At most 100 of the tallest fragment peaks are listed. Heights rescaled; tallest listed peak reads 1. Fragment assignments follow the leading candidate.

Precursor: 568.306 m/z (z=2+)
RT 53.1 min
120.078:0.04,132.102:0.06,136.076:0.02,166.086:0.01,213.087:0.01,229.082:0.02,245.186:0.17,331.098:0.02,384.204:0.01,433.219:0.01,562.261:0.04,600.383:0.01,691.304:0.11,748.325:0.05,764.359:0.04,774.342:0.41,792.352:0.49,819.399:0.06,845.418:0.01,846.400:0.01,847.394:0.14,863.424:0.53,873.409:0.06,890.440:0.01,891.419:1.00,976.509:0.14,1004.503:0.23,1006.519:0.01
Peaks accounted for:
* 891.419 = b7
* 863.424 = a7
* 792.352 = b6
* 774.342 = b6-H2O
* 1004.503 = b8
* 245.186 = y2
* 976.509 = a8
* 691.304 = b5
* 132.102 = y1
* 873.409 = b7-H2O
* 764.359 = a6
* 562.261 = b4
* 433.219 = b3
Candidate sequences:
- RFEEETVLL [0.99]
Mods: none
Monoisotopic mass: 1134.5921 Da
Protein match: Protein bicaudal D homolog 1 (BICD1, Q96G01)
Location: 205-213
Organism: Homo sapiens

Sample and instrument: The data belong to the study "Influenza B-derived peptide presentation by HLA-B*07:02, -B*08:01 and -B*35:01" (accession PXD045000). Sample origin: Homo sapiens. Take into account that no protease digestion was applied to these peptides. The instrument used was Q Exactive.